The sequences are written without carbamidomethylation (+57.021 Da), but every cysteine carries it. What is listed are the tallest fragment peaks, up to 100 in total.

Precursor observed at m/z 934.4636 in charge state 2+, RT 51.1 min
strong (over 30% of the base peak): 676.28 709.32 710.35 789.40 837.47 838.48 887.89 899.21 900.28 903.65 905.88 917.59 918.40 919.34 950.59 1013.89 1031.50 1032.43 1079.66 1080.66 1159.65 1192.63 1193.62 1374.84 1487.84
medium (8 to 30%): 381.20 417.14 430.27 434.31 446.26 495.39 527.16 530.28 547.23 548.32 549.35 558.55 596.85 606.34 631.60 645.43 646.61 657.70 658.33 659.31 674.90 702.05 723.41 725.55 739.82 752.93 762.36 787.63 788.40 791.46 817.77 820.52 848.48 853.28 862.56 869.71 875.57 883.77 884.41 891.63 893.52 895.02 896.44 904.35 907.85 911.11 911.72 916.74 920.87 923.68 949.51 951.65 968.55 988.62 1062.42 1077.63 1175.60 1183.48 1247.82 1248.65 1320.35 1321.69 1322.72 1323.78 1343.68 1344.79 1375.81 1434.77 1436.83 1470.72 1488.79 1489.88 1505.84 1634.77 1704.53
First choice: TM[Oxidation]QGLEIELQSQLSM[Oxidation]K (secure)
Formula: C77H134N20O29S2 | Error: +3.2 ppm | Share of listed intensity explained: 41% | Observed mass: 1866.913 Da | Residues whose order the peaks leave open: T1-G4, S11-Q12, S14-K16
Annotated peaks: 381.20 y3+, 417.14 b4-NH3+, 434.31 b4+, 530.28 b5-NH3+, 547.23 b5+, 596.85 y10++, 658.33 b6-H2O+, 676.28 b6+, 709.32 y6+, 710.35 y6+ M+1, 789.40 b7+, 820.52 y7-NH3+, 837.47 y7+, 950.59 y8+, 951.65 y8+ M+1, 1031.50 b9+, 1079.66 y9+, 1080.66 y9+ M+1, 1159.65 b10+, 1175.60 y10-NH3+, 1192.63 y10+, 1321.69 y11+, 1322.72 y11+ M+1, 1374.84 b12+, 1375.81 b12+ M+1, 1434.77 y12+, 1470.72 b13-NH3+, 1487.84 b13+, 1488.79 b13+ M+1

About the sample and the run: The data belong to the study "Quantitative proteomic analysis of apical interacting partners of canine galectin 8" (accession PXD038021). The sample comes from Canis lupus familiaris. Sample conditions: treatment: GST-galectin 8 pull-down; extract: apical biotinylation and two-step affinity purification. Enzymatic digestion was performed using trypsin. MS instrument: LTQ Orbitrap Elite | fragmentation: CID. Expect fragment mass errors of up to 0.5 m/z.